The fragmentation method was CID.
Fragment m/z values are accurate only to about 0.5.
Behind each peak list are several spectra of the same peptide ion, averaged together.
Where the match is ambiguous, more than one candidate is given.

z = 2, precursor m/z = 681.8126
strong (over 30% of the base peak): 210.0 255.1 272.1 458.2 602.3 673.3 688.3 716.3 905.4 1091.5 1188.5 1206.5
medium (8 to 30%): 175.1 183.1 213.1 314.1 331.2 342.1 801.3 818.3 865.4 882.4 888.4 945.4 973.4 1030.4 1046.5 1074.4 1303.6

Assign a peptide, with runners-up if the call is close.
{"RDSVSGGGPC[Carbamidomethyl]TNR": "99%"}

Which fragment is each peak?
m/z 175.1: y1
m/z 255.1: b2-NH3
m/z 272.1: b2
m/z 331.2: a3
m/z 342.1: b3-NH3
m/z 458.2: b4
m/z 602.3: b6
m/z 716.3: b8
m/z 801.3: y8-NH3
m/z 818.3: y8
m/z 888.4: y9-NH3
m/z 905.4: y9
m/z 945.4: a10
m/z 973.4: b10
m/z 1046.5: a11
m/z 1074.4: b11
m/z 1091.5: y11
m/z 1188.5: b12
m/z 1206.5: y12

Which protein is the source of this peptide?
Glutamate receptor ionotropic, NMDA 2B (Grin2b, Q00960), residues 1164 to 1176.